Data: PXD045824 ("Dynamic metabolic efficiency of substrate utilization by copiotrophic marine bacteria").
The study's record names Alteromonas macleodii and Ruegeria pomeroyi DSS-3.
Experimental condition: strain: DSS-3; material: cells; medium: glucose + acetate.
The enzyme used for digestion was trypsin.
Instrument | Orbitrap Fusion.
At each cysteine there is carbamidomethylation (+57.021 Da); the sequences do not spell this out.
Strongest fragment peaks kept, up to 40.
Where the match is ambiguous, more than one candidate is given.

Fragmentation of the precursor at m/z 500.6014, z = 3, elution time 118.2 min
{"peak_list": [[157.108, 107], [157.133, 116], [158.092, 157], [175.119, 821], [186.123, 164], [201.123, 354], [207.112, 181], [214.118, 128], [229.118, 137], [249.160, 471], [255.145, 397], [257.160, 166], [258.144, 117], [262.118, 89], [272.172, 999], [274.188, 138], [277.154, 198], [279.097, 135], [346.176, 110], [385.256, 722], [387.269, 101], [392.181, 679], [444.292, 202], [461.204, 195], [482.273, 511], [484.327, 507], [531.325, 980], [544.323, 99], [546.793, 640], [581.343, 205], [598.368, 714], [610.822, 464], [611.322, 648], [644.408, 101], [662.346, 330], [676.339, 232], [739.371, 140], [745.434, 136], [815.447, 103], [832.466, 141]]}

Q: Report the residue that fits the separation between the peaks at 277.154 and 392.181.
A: The gap is 115.027, which matches aspartate (D), residue mass 115.027.

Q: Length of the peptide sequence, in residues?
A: The peptide is 12 residues long.

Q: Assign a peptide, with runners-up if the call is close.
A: LYDLYSFNVIPR
Probability correct: 99%
Also possible: none

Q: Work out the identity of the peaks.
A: y2 (272.172) | y1 (175.119) | y3 (385.256) | y5 (598.368) | b3 (392.181) | y4 (484.327) | a2 (249.160) | y2-NH3 (255.145) | int(DL-CO) (201.123) | y5-NH3 (581.343) | b2 (277.154) | int(NV-CO) (186.123) | y1-NH3 (158.092) | y7 (832.466) | int(DL) (229.118) | y6 (745.434) | int(YD) (279.097) | int(NV) (214.118) | y1-H2O (157.108) | y7-NH3 (815.447) | int(FN) (262.118)
Probably mixed in: RPIDPERIDQMISGIVR (4+, m/z 499.53): y2 (274.188) | y3 (387.269) | y4 (444.292) | b4 (482.273) | y5 (531.325) | y6 (644.408)